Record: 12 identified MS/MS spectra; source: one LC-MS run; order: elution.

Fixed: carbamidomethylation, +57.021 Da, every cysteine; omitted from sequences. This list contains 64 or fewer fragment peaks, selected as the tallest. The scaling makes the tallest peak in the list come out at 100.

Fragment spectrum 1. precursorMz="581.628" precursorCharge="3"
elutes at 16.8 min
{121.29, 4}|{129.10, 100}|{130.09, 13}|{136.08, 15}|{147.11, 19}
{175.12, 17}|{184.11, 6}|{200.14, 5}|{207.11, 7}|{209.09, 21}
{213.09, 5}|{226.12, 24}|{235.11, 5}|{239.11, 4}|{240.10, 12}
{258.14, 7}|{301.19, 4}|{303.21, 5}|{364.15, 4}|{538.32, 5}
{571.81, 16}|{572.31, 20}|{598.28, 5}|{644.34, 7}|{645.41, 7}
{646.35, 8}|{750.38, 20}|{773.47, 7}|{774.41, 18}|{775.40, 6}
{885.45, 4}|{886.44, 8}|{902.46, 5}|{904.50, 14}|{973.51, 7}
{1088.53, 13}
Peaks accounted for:
129.10: y1-H2O
130.09: y1-NH3
147.11: y1
226.12: b2-H2O
572.31: y7-NH3
598.28: internal PDAKDA
644.34: y15²⁺
646.35: y8
750.38: y17²⁺
774.41: y10
885.45: y11-NH3
902.46: y11
973.51: y12
1088.53: y13
Match: DKPDAKDAQGAGSGGGALK (confidence 0.90)
Molecular formula: C71H119N23O28
Backbone bonds with an ion: 8 of 18

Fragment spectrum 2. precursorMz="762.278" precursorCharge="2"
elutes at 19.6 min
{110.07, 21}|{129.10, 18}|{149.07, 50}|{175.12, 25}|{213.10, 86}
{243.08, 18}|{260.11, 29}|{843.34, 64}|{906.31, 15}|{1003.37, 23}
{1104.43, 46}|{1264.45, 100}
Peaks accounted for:
175.12: y1
243.08: b2-NH3
260.11: b2
843.34: y7
1003.37: y8
1104.43: y9
1264.45: y10
Match: MQCTCSCSGNYR (confidence 0.90)
Molecular formula: C56H90N20O22S4
Backbone bonds with an ion: 5 of 11

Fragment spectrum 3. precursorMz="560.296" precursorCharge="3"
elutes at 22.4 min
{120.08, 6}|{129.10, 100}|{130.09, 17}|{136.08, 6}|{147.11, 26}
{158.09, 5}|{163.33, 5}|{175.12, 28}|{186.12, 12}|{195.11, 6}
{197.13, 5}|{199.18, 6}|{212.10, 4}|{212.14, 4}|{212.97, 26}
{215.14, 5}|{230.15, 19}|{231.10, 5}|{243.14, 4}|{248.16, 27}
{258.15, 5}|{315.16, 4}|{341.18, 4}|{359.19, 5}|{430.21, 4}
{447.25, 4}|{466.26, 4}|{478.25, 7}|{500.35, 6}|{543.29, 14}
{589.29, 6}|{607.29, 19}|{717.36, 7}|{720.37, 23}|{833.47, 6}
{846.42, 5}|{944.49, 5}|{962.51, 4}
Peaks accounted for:
129.10: y1-H2O
130.09: y1-NH3
147.11: y1
212.14: b2-H2O
230.15: b2
248.16: y2
341.18: b3-H2O
359.19: b3
478.25: y4
589.29: y5-H2O
607.29: y5
720.37: y6
833.47: y7
846.42: b7
944.49: y8-H2O
962.51: y8
Match: KTETKEEIIETETK (confidence 0.99)
Molecular formula: C71H123N17O29
Backbone bonds with an ion: 9 of 13

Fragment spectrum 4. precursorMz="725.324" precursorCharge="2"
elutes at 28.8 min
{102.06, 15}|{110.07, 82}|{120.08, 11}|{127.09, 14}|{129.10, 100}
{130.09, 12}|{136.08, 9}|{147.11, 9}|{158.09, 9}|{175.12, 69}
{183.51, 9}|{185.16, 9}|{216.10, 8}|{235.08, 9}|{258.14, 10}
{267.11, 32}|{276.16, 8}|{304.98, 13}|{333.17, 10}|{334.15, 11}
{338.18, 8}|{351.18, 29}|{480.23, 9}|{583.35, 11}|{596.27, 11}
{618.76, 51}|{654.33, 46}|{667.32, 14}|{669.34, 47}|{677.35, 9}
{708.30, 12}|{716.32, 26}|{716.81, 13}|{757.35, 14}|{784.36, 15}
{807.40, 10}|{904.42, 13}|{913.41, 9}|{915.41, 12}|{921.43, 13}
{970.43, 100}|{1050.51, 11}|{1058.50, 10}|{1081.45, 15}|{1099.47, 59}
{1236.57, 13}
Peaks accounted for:
102.06: imm(E)
110.07: imm(H)
136.08: imm(Y)
158.09: y1-NH3
175.12: y1
267.11: internal HE
333.17: b3-H2O
334.15: b3-NH3
338.18: y2
351.18: b3
480.23: b4
618.76: y10²⁺
669.34: y5
716.32: p-H2O²⁺
716.81: p-NH3²⁺
784.36: y6
913.41: y7
970.43: y8
1081.45: y9-H2O
1099.47: y9
Match: VNHEGEDMVTYR (confidence 0.99)
Molecular formula: C60H92N18O22S
Backbone bonds with an ion: 8 of 11

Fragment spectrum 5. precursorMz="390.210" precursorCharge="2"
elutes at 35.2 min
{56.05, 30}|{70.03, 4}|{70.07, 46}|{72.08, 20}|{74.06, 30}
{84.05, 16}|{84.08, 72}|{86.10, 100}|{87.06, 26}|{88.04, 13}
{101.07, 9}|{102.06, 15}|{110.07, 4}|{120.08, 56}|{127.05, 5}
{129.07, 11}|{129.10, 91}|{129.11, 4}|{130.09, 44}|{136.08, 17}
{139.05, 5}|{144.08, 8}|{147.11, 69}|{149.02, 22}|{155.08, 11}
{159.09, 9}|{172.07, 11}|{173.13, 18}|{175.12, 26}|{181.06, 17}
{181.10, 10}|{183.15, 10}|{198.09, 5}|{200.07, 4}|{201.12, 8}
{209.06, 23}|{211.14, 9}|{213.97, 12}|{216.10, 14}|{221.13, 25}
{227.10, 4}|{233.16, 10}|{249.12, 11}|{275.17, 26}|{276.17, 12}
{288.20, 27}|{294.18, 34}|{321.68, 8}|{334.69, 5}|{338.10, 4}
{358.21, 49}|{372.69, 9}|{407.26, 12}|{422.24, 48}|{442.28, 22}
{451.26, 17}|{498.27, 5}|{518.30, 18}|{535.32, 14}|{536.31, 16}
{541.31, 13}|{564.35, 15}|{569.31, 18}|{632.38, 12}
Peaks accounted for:
70.07: imm(P)
84.08: imm(K-NH3)
86.10: imm(L/I)
120.08: imm(F)
129.10: y1-H2O
130.09: y1-NH3
147.11: y1
181.10: b2-CH4SO
201.12: y2-NH3
275.17: y3
294.18: b3-CH4SO
358.21: p-CH4SO²⁺
422.24: y4
498.27: b5-CH4SO
518.30: y5-NH3
535.32: y5
569.31: b6-CH4SO
632.38: y6
Match: M[Oxidation]PLFGAK (confidence 0.99)
Molecular formula: C36H58N8O9S
Backbone bonds with an ion: 5 of 6

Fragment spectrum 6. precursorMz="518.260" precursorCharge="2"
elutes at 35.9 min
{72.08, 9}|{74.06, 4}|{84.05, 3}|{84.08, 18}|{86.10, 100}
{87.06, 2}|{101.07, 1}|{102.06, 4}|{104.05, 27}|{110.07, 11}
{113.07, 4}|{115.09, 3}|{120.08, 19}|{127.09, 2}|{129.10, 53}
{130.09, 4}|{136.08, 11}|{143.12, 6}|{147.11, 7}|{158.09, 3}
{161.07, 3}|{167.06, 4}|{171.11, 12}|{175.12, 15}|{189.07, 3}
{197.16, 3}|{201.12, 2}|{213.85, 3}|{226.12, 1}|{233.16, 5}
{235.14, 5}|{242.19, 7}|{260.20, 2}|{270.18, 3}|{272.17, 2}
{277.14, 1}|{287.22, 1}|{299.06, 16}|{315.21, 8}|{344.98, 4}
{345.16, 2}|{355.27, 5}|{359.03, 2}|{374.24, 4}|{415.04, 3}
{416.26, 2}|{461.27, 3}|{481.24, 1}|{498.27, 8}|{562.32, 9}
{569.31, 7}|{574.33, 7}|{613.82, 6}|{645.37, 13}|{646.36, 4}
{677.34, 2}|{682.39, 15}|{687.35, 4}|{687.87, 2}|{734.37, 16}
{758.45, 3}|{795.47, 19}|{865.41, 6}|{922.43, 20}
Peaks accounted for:
74.06: imm(T)
84.08: imm(K-NH3)
86.10: imm(L/I)
87.06: imm(N)
104.05: imm(M)
129.10: y1-H2O
130.09: y1-NH3
143.12: a2
147.11: y1
171.11: b2
242.19: y2-H2O
260.20: y2
374.24: y3
461.27: y4
562.32: y5
677.34: y6
734.37: y7
865.41: y8
922.43: y9
Match: IGMGDTSNLK (confidence 0.99)
Molecular formula: C42H74N12O16S
Backbone bonds with an ion: 9 of 9

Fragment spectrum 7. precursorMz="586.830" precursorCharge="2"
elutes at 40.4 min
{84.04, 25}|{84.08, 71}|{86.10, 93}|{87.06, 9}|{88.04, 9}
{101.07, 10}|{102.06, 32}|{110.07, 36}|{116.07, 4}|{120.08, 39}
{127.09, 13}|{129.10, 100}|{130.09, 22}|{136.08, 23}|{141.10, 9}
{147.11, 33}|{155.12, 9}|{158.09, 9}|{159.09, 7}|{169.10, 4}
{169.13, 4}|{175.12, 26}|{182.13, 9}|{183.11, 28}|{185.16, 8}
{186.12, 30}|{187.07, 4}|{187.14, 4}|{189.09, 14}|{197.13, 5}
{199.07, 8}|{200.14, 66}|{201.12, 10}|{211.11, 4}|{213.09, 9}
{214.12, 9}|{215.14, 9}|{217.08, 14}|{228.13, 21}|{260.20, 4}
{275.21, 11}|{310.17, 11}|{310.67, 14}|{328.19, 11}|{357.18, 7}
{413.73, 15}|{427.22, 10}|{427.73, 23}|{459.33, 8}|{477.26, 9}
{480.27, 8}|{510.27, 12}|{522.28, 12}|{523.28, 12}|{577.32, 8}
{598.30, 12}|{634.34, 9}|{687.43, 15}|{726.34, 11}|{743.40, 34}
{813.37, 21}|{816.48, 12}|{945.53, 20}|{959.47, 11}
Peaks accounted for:
84.04: imm(E-H2O)
84.08: imm(K-NH3)
86.10: imm(L/I)
87.06: a1
88.04: imm(D)
102.06: imm(E)
129.10: y1-H2O
130.09: y1-NH3
147.11: y1
200.14: a2
211.11: b2-NH3
228.13: b2
275.21: y2
357.18: b3
459.33: y4
816.48: y7
945.53: y8
Match: NLEEIDALKK (confidence 0.98)
Molecular formula: C51H89N13O18
Backbone bonds with an ion: 5 of 9

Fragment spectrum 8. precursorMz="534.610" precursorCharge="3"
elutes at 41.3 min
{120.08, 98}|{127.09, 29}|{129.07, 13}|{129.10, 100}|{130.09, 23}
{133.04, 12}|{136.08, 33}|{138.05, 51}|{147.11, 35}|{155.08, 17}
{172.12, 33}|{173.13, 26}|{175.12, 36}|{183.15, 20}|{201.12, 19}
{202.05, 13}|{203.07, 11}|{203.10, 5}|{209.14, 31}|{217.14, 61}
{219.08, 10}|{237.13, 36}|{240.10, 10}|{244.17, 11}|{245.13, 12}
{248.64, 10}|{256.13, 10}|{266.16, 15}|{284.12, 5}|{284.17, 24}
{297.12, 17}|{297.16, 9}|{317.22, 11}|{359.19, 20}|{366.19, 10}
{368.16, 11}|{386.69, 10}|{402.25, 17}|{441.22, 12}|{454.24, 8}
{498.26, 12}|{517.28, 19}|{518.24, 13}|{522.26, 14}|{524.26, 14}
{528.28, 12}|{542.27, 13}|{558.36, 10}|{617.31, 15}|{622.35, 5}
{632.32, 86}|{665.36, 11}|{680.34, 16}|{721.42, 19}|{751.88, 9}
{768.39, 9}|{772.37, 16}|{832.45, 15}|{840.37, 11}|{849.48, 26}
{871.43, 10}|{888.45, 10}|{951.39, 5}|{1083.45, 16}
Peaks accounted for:
133.04: imm(C(cam))
175.12: y1
256.13: b5-NH3²⁺
366.19: y6²⁺
386.69: b7²⁺
518.24: y4-NH3
528.28: b5
632.32: y5
772.37: b7
871.43: b8
Match: GKLDNPM[Oxidation]VVPICSR (confidence 0.90)
Molecular formula: C67H116N20O21S2
Backbone bonds with an ion: 5 of 13

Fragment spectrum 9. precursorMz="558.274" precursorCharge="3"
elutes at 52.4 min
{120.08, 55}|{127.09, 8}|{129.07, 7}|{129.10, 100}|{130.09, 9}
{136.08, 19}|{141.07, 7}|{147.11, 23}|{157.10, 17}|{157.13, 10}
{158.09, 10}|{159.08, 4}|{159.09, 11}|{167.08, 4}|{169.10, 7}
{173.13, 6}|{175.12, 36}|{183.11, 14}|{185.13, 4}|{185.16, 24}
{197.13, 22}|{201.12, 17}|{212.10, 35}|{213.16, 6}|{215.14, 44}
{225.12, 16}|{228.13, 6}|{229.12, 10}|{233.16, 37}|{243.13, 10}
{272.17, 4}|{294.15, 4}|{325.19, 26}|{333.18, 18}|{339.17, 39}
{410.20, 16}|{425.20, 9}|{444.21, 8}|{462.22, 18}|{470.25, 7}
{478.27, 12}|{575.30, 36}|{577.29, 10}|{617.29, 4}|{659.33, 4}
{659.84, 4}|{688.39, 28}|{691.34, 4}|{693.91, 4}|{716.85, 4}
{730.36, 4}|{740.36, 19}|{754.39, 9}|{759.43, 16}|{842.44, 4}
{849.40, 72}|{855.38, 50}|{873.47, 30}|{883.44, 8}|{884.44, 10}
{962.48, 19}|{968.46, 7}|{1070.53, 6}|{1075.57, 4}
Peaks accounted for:
129.10: a2
136.08: imm(Y)
157.10: b2
158.09: y1-NH3
175.12: y1
325.19: internal PNL
425.20: y6²⁺
849.40: y6
962.48: y7
1075.57: y8
Match: GVDDPNLLPNYHYR (confidence 0.90)
Molecular formula: C75H109N21O23
Backbone bonds with an ion: 5 of 13

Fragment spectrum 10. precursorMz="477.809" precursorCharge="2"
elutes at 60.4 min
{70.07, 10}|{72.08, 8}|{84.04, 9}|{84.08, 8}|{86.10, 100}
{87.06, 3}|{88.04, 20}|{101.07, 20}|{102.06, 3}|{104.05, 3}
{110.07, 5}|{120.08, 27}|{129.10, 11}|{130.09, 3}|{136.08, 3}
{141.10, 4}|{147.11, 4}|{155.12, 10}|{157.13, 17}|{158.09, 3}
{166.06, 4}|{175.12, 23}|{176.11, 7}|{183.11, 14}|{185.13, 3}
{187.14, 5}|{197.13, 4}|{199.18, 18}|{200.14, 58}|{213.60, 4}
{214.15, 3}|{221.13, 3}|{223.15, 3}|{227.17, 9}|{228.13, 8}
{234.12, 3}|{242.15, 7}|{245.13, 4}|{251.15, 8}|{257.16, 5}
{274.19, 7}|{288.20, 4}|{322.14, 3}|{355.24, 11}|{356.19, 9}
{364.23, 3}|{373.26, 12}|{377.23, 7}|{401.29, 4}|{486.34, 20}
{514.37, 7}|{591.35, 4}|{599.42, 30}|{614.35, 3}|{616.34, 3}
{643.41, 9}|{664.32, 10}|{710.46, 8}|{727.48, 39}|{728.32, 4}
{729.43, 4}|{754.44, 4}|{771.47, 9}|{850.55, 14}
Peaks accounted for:
72.08: imm(V)
84.04: imm(Q-NH3)
86.10: imm(L/I)
87.06: a1
101.07: imm(Q)
158.09: y1-NH3
175.12: y1
199.18: internal IL-CO
200.14: a2
214.15: internal LQ-CO
227.17: internal IL
228.13: b2
242.15: internal LQ
257.16: y2-NH3
274.19: y2
356.19: b3
373.26: y3
486.34: y4
599.42: y5
710.46: y6-NH3
727.48: y6
Match: NLQILVVR (confidence 0.99)
Molecular formula: C43H79N13O11
Backbone bonds with an ion: 6 of 7

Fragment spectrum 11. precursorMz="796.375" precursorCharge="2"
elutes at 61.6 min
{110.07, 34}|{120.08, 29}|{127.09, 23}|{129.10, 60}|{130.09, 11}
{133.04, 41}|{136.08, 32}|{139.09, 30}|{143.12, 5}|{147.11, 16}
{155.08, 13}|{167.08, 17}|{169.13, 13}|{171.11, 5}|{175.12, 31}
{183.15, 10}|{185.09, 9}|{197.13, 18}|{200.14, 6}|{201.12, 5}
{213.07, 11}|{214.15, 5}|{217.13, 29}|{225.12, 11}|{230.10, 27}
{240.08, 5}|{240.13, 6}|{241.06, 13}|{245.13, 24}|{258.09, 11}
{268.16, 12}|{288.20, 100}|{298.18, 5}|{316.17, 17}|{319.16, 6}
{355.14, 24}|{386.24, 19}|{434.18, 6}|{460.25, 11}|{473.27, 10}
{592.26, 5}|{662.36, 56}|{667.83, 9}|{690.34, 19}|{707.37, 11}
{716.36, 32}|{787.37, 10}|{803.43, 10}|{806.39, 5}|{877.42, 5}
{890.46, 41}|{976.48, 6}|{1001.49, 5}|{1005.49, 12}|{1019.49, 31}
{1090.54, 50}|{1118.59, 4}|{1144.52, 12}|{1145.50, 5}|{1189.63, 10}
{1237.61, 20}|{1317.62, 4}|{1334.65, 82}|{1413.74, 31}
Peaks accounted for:
120.08: imm(F)
133.04: a1
175.12: y1
201.12: internal SI
217.13: internal PF-CO
230.10: a2
240.08: b2-H2O
245.13: internal PF
258.09: b2
288.20: y2
316.17: internal PFA
355.14: b3
460.25: y4
667.83: y12²⁺
690.34: y6
716.36: y13²⁺
787.37: p-H2O²⁺
803.43: y7
890.46: y8
1001.49: y9-H2O
1019.49: y9
1090.54: y10
1237.61: y11
1317.62: y12-NH3
1334.65: y12
Match: CPPFAESITEGDIR (confidence 0.99)
Molecular formula: C68H106N18O24S
Backbone bonds with an ion: 11 of 13

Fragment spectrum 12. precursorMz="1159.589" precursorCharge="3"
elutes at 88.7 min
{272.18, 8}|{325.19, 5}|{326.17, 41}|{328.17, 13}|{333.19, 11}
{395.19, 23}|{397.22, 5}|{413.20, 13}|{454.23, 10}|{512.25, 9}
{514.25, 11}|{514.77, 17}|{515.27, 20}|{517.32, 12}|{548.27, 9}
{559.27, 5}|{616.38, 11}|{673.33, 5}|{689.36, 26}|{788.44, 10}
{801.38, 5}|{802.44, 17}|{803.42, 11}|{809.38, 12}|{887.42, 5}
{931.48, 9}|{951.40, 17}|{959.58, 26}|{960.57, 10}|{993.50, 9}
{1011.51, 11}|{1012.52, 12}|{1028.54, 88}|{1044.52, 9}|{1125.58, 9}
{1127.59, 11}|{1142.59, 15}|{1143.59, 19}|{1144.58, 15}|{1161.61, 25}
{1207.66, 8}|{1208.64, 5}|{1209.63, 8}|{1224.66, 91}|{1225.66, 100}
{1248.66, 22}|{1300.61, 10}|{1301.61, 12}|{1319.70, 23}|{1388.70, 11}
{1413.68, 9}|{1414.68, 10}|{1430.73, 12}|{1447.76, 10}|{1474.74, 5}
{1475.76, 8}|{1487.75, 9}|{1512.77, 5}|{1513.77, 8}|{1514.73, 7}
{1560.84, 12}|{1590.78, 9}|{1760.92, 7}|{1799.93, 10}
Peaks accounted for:
272.18: a2
333.19: y2
517.32: y4
616.38: y5
809.38: b13²⁺
951.40: b7
959.58: y8
1248.66: y11
1319.70: y12
1430.73: y13-NH3
1447.76: y13
1560.84: y14
Match: WLM[Oxidation]KNM[Oxidation]DPLNENVVSLLQASSDPFVVAIWK (confidence 0.90)
Molecular formula: C158H246N38O46S2
Backbone bonds with an ion: 10 of 29

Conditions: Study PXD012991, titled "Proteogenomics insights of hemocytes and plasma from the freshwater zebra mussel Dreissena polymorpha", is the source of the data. Organism of origin: Dreissena polymorpha. The peptides result from digestion with trypsin. Instrument: Q Exactive.